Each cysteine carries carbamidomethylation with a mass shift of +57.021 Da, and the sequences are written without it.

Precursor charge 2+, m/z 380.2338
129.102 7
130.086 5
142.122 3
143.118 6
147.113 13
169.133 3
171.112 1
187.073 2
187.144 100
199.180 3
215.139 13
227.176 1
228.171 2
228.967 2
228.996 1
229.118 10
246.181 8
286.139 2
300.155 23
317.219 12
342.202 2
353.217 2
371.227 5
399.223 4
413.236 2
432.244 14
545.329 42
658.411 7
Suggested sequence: TLIDAVK
ID confidence: 0.99
Formula: C34H62N8O11
Share of listed intensity explained: 96%
Measured neutral mass: 758.453 Da
Order not fixed by the main ion series: none
Ions assigned:
  147.113 y1
  246.181 y2
  317.219 y3
  432.244 y4
  545.329 y5
  658.411 y6
  215.139 b2
  129.102 y1-H2O
  130.086 y1-NH3
  228.171 y2-H2O
  187.144 a2
  371.227 prec-H2O^2+
  143.118 int. AV-CO
  171.112 int. AV
  187.073 int. DA
  199.180 int. LI-CO
  227.176 int. LI
  229.118 int. ID
  286.139 int. DAV
  300.155 int. IDA
  342.202 int. LID
  399.223 int. IDAV
  413.236 int. LIDA

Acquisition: Protein digestion was performed with trypsin. Spectra were acquired by HCD fragmentation; the instrument was Orbitrap Exploris 480.